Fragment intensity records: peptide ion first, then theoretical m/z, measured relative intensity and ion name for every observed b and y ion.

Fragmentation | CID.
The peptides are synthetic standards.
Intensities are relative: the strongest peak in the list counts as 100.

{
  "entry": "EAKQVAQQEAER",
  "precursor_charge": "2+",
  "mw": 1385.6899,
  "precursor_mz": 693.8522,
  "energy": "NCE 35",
  "mz": [304.16, 329.18, 375.20, 457.24, 504.24, 529.76, 556.31, 593.81, 629.33, 632.30, 760.36, 831.40, 930.46, 1012.51, 1058.52, 1212.59],
  "int": [5, 9, 18, 14, 18, 5, 14, 86, 55, 27, 32, 100, 73, 5, 45, 5],
  "annotation": ["y2", "b3", "y3", "b4", "y4", "y9(2+)", "b5", "y10(2+)", "y11(2+)", "y5", "y6", "y7", "y8", "b9", "y9", "b11"]
}

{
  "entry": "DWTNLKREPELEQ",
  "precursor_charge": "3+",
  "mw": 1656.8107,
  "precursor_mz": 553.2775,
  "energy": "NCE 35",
  "mz": [302.11, 514.77, 522.27, 571.31, 615.30, 628.34, 630.29, 635.31, 678.86, 691.86, 756.38],
  "int": [7, 1, 2, 1, 1, 2, 1, 6, 29, 12, 100],
  "annotation": ["b2", "y8(2+)", "b8(2+)", "y9(2+)", "y5", "y10(2+)", "b5", "b10(2+)", "y11(2+)", "b11(2+)", "b12(2+)"]
}

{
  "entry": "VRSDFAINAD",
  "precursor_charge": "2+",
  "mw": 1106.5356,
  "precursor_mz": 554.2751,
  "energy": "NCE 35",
  "mz": [205.08, 319.12, 395.22, 432.21, 452.24, 458.24, 487.76, 503.25, 504.74, 605.30, 650.31, 676.34, 789.43, 852.37, 903.47, 974.51],
  "int": [6, 20, 6, 6, 23, 2, 100, 5, 2, 6, 1, 23, 62, 2, 24, 2],
  "annotation": ["y2", "y3", "b7(2+)", "y4", "b8(2+)", "b4", "b9(2+)", "y5", "y9(2+)", "b5", "y6", "b6", "b7", "y8", "b8", "b9"]
}

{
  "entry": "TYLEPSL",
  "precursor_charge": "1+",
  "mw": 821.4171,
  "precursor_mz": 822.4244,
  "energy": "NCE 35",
  "mz": [265.12, 316.19, 378.20, 445.23, 507.24, 558.31, 604.30, 691.33],
  "int": [10, 100, 13, 11, 69, 9, 5, 13],
  "annotation": ["b2", "y3", "b3", "y4", "b4", "y5", "b5", "b6"]
}

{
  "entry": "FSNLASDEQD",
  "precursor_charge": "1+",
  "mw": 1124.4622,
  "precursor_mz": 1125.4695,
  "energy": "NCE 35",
  "mz": [349.15, 462.23, 506.17, 533.27, 593.20, 620.30, 664.24, 735.33, 777.33, 864.37, 891.37, 978.40, 992.43],
  "int": [1, 5, 2, 22, 20, 9, 29, 32, 19, 55, 23, 2, 100],
  "annotation": ["b3", "b4", "y4", "b5", "y5", "b6", "y6", "b7", "y7", "b8", "y8", "y9", "b9"]
}

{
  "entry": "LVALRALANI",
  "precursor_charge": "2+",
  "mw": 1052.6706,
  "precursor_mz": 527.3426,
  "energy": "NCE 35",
  "mz": [329.21, 369.26, 385.75, 397.28, 404.77, 461.80, 470.80, 501.30, 657.40, 808.54, 922.58, 940.59],
  "int": [5, 3, 2, 18, 2, 19, 45, 2, 100, 3, 5, 1],
  "annotation": ["y6(2+)", "b7(2+)", "y7(2+)", "b4", "b8(2+)", "b9(2+)", "y9(2+)", "y5", "y6", "b8", "b9", "y9"]
}

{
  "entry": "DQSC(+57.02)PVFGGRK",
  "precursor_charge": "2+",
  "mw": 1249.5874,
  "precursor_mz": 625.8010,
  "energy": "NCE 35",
  "mz": [244.09, 303.21, 331.12, 360.24, 380.73, 417.26, 460.74, 491.16, 504.26, 552.75, 564.33, 568.29, 663.39, 687.28, 760.45, 834.35, 920.48, 1007.51, 1104.49],
  "int": [15, 1, 5, 3, 5, 21, 12, 4, 20, 2, 29, 100, 4, 3, 89, 3, 17, 25, 4],
  "annotation": ["b2", "y2", "b3", "y3", "y7(2+)", "y4", "y8(2+)", "b4", "y9(2+)", "b10(2+)", "y5", "y10(2+)", "y6", "b6", "y7", "b7", "y8", "y9", "b10"]
}